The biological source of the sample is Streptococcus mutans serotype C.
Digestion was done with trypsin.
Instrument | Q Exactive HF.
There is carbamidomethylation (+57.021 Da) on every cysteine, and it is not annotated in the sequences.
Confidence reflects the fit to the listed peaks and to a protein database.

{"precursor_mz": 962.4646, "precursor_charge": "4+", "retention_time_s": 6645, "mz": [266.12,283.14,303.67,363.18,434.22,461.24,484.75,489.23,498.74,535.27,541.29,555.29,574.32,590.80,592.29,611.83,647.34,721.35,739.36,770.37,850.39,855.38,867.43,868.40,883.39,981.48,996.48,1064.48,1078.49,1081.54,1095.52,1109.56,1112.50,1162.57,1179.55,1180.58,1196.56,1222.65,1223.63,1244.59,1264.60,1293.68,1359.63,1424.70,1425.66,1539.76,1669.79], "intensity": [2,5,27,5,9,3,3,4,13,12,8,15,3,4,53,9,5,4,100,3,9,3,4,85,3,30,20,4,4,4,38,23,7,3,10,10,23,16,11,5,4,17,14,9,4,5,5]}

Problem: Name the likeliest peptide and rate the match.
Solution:
1. LPDYLHQELLAMDEKTKEDAFYTNLEFGTAGMR [99%]

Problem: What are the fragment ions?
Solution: 266.12 int(HQ) | 363.18 y3 | 434.22 y4 | 461.24 a4 | 489.23 b4 | 498.74 b8++ | 535.27 y5 | 555.29 b9++ | 592.29 y6 | 611.83 b10++ | 647.34 b11++ | 721.35 y7-H2O | 739.36 y7 | 770.37 b13++ | 850.39 y8-H2O | 867.43 b7 | 868.40 y8 | 981.48 y9 | 996.48 b8 | 1078.49 y10-NH3 | 1095.52 y10 | 1109.56 b9 | 1162.57 b20-NH3++ | 1179.55 y11-NH3 | 1196.56 y11 | 1222.65 b10 | 1244.59 b21++ | 1293.68 b11 | 1359.63 y12 | 1424.70 b12 | 1539.76 b13

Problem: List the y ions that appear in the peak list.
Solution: y3, y4, y5, y6, y7, y8, y9, y10, y11 and y12.